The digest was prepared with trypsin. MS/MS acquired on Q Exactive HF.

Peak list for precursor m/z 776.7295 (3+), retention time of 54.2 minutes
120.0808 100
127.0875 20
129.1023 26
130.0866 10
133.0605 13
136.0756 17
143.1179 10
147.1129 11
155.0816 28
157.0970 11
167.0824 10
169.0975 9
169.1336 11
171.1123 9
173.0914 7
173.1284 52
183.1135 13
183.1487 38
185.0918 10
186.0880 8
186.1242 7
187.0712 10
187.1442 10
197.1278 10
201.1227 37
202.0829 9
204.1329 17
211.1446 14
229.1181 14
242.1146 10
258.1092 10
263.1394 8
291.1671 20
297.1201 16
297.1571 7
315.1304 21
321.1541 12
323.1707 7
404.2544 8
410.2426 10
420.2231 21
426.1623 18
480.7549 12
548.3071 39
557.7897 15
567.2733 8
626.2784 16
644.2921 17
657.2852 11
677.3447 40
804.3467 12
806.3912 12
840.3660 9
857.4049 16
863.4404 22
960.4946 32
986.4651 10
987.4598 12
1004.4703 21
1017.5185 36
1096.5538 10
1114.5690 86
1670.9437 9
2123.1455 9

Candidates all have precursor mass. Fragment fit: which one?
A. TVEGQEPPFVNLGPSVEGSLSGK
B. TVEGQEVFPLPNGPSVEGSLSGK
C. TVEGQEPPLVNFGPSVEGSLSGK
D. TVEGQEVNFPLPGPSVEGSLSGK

Answer: D (TVEGQEVNFPLPGPSVEGSLSGK). b and y ions that find a matching peak: 12 for A, 13 for B, 12 for C and 16 for D.

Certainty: confident
Peak annotations: 147.1129 = y1+ | 204.1329 = y2+ | 291.1671 = y3+ | 404.2544 = y4+ | 548.3071 = y6+ | 677.3447 = y7+ | 863.4404 = y9+ | 960.4946 = y10+ | 480.7549 = y10++ | 1017.5185 = y11+ | 1114.5690 = y12+ | 557.7897 = y12++ | 201.1227 = b2+ | 644.2921 = b6+ | 857.4049 = b8+ | 1004.4703 = b9+ | 129.1023 = y1-H2O+ | 130.0866 = y1-NH3+ | 186.1242 = y2-H2O+ | 1096.5538 = y12-H2O+ | 183.1135 = b2-H2O+ | 626.2784 = b6-H2O+ | 840.3660 = b8-NH3+ | 986.4651 = b9-H2O+ | 987.4598 = b9-NH3+ | 173.1284 = a2+ | 127.0875 = int(PG-CO) | 155.0816 = int(PG) | 157.0970 = int(PS-CO) | 167.0824 = int(PS-H2O) | 183.1487 = int(PL-CO) | 185.0918 = int(PS) | 186.0880 = int(GQ) | 187.0712 = int(EG) | 211.1446 = int(PL) | 229.1181 = int(VE) | 242.1146 = int(GPS) | 258.1092 = int(QE) | 297.1201 = int(EGQ-H2O) | 315.1304 = int(EGQ) | 567.2733 = int(PGPSVE) | 120.0808 = imm F